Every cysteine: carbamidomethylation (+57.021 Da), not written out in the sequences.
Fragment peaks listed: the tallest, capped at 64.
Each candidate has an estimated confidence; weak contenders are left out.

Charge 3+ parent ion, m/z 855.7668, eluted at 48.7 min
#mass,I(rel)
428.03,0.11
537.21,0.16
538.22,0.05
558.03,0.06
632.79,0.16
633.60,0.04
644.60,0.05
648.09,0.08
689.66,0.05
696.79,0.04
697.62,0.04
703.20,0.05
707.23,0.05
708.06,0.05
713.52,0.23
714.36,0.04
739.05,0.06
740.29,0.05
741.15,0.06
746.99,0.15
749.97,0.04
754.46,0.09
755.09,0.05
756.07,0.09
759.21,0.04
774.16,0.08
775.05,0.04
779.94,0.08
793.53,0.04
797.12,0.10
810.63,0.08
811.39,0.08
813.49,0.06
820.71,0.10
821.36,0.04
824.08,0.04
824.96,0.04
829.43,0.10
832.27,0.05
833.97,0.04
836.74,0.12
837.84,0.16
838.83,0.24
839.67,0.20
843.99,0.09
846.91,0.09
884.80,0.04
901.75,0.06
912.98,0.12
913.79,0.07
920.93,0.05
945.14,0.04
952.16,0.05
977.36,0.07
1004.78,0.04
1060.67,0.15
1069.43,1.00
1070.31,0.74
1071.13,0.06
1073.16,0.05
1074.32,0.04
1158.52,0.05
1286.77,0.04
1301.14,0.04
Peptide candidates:
* DLAQPSEGFIDKPPTDGPAAPAAATK (prob. 0.90)
Formula: C113H177N29O39 | Calculated mass: 2564.2758 Da | Error: +1.1 ppm | Backbone bonds with an ion: 10 of 25 | Order not shown by the fragments: D1-A3, P5-S6, G8-F9, P13-G17, P18-A20, P21-K26
Assignments: 558.03 [y6]; 797.12 [y9]; 632.79 [y14++]; 696.79 [y15++]; 754.46 [y16++]; 912.98 [y19++]; 977.36 [y20++]; 1069.43 [y22++]; 713.52 [y22+++]; 756.07 [y23+++]; 428.03 [b4]; 741.15 [b7]; 945.14 [b9]; 811.39 [y17++ or y25-H2O+++]

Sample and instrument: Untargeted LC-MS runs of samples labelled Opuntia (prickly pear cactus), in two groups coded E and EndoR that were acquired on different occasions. Protease: trypsin. Fragmentation | CID. Fragment m/z values are accurate only to about 0.5.